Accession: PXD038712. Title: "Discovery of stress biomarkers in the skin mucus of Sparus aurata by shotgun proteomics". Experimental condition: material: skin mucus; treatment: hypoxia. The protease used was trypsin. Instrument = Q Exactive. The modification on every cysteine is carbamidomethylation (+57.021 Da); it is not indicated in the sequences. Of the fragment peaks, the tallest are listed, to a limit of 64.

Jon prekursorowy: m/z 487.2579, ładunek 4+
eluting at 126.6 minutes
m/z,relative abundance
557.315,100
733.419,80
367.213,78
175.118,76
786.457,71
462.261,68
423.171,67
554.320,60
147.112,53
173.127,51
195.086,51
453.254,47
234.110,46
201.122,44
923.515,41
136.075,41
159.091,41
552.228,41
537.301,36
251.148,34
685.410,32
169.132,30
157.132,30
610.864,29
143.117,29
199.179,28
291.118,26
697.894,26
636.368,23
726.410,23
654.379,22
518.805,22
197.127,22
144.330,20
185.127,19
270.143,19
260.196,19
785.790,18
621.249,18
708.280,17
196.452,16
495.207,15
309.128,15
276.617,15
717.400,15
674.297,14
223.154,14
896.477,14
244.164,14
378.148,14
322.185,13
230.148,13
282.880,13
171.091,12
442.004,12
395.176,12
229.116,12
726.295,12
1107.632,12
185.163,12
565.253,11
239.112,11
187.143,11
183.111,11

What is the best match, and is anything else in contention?
HGNWGSSLALHTKPWVR
Conf.: 99%

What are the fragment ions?
157.13 int. LA-28, 159.09 immonium W, 173.13 int. SL-28, 175.12 y1, 183.11 int. SL-18, 185.13 int. LA, 195.09 b2, 201.12 int. SL, 223.15 int. LH-28, 230.15 int. TK, 239.11 int. HT, 251.15 int. LH, 276.62 b5(2+), 291.12 b3-18, 309.13 b3, 322.19 int. ALH, 453.25 y7-18(2+), 462.26 y7(2+), 495.21 b4, 518.81 y8(2+), 552.23 b5, 554.32 y9(2+), 557.32 y4, 610.86 y10(2+), 621.25 b6-18, 654.38 y11(2+), 685.41 y5, 697.89 y12(2+), 708.28 b7-18, 717.40 y13-18(2+), 726.30 b7, 726.41 y13(2+), 786.46 y6, 923.52 y7, 1107.63 y9

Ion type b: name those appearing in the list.
b2, b3, b4, b5 and b7.

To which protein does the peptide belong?
Betaine-homocysteine methyltransferase (LOC115592654, A0A671VFF0), residues 363 to 379; it is shared, with other genes numbering 1.